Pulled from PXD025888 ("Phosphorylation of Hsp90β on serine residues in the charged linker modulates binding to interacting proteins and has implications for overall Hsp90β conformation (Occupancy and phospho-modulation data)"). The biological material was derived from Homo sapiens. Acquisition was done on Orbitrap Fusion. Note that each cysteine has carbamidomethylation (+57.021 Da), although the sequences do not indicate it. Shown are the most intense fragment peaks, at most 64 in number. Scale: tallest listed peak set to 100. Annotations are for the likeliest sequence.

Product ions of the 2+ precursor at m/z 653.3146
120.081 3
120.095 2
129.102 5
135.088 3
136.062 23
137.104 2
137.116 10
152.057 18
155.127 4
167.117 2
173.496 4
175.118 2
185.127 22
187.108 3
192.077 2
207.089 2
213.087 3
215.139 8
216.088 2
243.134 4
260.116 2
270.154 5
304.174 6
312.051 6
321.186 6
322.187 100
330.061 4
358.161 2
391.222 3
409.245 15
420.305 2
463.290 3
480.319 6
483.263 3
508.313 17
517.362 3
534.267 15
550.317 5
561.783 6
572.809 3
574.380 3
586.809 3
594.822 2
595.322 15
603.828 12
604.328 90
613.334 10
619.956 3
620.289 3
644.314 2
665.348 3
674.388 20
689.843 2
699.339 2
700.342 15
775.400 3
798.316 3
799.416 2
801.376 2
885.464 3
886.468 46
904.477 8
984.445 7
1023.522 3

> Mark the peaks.
185.127	y(1) +R[Label:13C(6)15N(4)]
322.187	y(2) +H
534.267	y(4) +PD
798.316	y(6) +PS[Phospho]
243.134	b(2) +LE
409.245	b(3) +R[Label:13C(6)15N(4)]
508.313	b(4) +V
984.445	b(8)
167.117	y(1)-18
304.174	y(2)-18
700.342	y(6)-98
799.416	y(7)-98
483.263	y(8)-98^2+
674.388	b(6)-98
886.468	b(8)-98
1023.522	b(9)-98
215.139	a(2)
480.319	a(4)
604.328	precursor-98^2+
644.314	precursor-18^2+
213.087	internal PD

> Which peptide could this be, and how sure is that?
LER[Label:13C(6)15N(4)]VPS[Phospho]PDHR[Label:13C(6)15N(4)] (0.99)

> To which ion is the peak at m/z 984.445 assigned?
The ion at m/z 984.445 is b(8), corresponding to the first 8 residues (LERVPSPD), charge 1+.

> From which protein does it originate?
Pre-mRNA-splicing factor 38A (PRPF38A, Q8NAV1), residues 204 to 213.

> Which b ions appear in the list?
b2, b3, b4 and b8.